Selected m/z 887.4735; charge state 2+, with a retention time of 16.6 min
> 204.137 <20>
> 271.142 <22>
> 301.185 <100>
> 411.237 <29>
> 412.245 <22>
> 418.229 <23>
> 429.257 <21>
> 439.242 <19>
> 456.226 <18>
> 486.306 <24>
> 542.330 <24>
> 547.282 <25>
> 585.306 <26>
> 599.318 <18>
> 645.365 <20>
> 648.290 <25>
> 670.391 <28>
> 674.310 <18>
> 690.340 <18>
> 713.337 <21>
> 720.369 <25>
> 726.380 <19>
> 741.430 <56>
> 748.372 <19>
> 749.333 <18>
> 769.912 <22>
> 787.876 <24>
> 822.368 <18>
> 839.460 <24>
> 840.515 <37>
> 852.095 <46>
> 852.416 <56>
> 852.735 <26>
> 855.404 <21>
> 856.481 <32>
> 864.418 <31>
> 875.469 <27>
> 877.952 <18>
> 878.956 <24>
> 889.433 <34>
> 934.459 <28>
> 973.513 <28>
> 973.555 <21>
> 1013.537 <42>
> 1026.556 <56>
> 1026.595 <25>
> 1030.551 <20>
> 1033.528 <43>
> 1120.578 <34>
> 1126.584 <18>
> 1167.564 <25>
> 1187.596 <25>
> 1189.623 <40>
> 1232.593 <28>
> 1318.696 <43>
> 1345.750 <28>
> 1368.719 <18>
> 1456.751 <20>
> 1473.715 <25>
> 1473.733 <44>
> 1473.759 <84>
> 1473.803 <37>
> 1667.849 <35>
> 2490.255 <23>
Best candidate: GKGNVEYWVAQIQPGK
Match probability: 99%
Next best: none in contention
Matched intensity: 42%
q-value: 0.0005
Explained peaks: 204.14 y2; 271.14 internal GNV; 301.19 y3; 411.24 y4-H2O; 412.25 y8-NH3²⁺; 429.26 y4; 542.33 y5; 585.31 b6; 670.39 y6; 720.37 a7; 741.43 y7; 748.37 b7; 840.52 y8; 878.96 prec-NH3²⁺; 934.46 b8; 1026.56 y9; 1033.53 b9; 1189.62 y10; 1232.59 b11; 1318.70 y11; 1456.75 b13-NH3; 1473.76 b13

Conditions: The digest was prepared with trypsin. Measured on Q Exactive HF.